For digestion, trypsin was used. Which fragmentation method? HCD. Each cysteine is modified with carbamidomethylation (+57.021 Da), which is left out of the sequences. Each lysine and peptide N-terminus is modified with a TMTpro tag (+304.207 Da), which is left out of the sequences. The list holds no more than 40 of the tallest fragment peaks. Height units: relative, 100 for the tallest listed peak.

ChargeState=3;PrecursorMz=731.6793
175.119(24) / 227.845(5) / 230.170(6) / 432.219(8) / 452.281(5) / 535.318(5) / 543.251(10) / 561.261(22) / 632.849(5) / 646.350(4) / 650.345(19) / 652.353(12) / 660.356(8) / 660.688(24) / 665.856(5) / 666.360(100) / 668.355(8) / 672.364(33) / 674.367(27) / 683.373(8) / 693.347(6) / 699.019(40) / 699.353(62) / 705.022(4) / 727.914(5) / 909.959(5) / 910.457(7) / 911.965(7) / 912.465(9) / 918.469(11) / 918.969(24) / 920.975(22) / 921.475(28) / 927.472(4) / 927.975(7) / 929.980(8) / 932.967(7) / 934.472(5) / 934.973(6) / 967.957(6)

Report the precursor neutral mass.
Neutral mass: 2192.016 Da; formula: (m/z − 1.00728) × 3.

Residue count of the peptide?
11 residues long.

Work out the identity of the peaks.
ion	m/z
y1	175.119
y3	432.219
b1	452.281
b2-H3PO4	535.318
y4-H2O	543.251
y4	561.261
y7++	632.849
b3-H3PO4	650.345
y8-H3PO4++	674.367
parent-H3PO4+++	699.019
parent-H3PO4+++ isotope	699.353

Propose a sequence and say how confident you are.
FT[+79.9663]DT[+79.9663]RKDEQER
Match probability: 99%
Lower-ranked matches: none close

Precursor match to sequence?
That is an error of 0.0 ppm, since the calculated m/z is 731.6793.

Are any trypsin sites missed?
The peptide has 2, after R5 and K6.

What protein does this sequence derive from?
Elongation factor 2 (EEF2, P13639), residues 56 to 66.

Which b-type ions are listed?
b1.